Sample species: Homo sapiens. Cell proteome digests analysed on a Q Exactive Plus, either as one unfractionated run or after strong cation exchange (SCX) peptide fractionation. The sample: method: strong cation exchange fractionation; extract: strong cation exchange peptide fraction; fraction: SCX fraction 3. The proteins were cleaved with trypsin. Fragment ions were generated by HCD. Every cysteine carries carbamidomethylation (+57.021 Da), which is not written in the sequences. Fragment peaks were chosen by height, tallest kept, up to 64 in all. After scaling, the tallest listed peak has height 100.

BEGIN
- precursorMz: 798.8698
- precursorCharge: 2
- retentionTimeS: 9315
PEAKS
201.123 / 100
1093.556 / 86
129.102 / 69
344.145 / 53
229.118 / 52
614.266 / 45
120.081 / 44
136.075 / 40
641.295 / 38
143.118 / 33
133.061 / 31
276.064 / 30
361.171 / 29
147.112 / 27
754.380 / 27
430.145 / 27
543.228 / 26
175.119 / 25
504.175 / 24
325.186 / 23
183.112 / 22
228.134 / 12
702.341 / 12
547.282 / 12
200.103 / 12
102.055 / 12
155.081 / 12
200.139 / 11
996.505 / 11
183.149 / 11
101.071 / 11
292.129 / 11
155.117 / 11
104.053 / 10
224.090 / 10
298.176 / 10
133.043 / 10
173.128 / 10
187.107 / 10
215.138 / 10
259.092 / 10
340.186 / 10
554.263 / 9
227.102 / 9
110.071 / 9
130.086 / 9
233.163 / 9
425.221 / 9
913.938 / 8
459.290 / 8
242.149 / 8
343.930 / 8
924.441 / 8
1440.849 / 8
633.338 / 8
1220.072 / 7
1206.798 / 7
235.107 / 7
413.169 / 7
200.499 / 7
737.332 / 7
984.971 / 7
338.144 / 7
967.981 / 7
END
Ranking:
1) N[Deamidated]LDCPELISEFMK, 0.99
Elemental formula: C69H109N15O24S2
Calculated monoisotopic mass: 1595.7211 Da
Matched intensity: 52%
Protein: Chromobox protein homolog 5 (CBX5, P45973)
Residues: 56-68
Protein's organism: Homo sapiens
Order not shown by the fragments: N1-L2, E6-L7, F11-M12
Matched peaks: immonium E = 102.055; immonium M = 104.053; immonium F = 120.081; y1-H2O = 129.102; y1-NH3 = 130.086; immonium C(cam) = 133.043; y1 = 147.112; a2 = 201.123; int(PE) = 227.102; b2 = 229.118; int(DC) = 276.064; int(PEL) = 340.186; b3 = 344.145; y3 = 425.221; b4 = 504.175; y9 2+ = 547.282; y4 = 554.263; y5 = 641.295; y6 = 754.380; y8 = 996.505; y9 = 1093.556